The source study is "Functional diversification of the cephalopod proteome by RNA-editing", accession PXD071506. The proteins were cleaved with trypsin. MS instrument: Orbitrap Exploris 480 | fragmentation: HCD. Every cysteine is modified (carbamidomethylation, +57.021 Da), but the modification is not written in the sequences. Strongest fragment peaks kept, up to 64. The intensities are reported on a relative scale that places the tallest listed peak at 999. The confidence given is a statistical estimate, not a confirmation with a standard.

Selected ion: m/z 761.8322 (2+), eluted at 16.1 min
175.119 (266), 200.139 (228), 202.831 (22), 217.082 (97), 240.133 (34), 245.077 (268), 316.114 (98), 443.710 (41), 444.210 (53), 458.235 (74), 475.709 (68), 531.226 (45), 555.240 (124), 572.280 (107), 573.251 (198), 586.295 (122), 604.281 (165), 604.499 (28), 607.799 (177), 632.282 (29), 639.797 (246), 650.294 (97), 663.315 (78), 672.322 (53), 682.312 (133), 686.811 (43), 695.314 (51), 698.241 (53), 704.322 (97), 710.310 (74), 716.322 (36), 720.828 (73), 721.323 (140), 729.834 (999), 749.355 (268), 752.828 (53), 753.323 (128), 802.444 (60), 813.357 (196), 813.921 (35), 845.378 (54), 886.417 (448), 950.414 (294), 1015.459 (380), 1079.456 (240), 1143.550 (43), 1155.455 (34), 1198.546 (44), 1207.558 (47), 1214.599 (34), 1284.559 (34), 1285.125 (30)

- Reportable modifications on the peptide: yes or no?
  Yes, list oxidation on M9.

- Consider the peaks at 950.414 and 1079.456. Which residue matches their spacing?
  That is a gap of 129.042, so it matches glutamate (E) (residue mass 129.043).

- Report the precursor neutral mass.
  A neutral mass of 1521.650 Da follows from (m/z − 1.00728) × 2.

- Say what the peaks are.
  y1+: 175.119
y5+: 650.294
y6+: 813.357
y7+: 950.414
y7++: 475.709
y8+: 1079.456
y9+: 1207.558
y9++: 604.281
y10++: 639.797
y11++: 704.322
b2+: 245.077
b3+: 316.114
b4+: 444.210
b5+: 573.251
b6+: 710.310
y4-CH4SO+: 458.235
y5-CH4SO+: 586.295
y5-H2O+: 632.282
y6-CH4SO+: 749.355
y7-CH4SO+: 886.417
y7-CH4SO++: 443.710
y8-CH4SO+: 1015.459
y8-H2O++: 531.226
y9-CH4SO+: 1143.550
y9-CH4SO++: 572.280
y10-CH4SO+: 1214.599
y10-CH4SO++: 607.799
y11-CH4SO++: 672.322
y11-H2O++: 695.314
b5-H2O+: 555.240
a2+: 217.082
a6+: 682.312
precursor-CH4SO++: 729.834
precursor-H2O++: 752.828
precursor-NH3++: 753.323
int. AK: 200.139

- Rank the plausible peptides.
  DEAKEHYQM(+15.99)AER
How sure: very high, 99%

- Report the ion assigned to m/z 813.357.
  Ion: y6+. m/z: 813.357. Corresponds to the last 6 residues (YQMAER), charge 1+.

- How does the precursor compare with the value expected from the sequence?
  The m/z should be 761.8332 in theory, so the error is -1.3 ppm.

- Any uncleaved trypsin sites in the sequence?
  missed=1; after K4.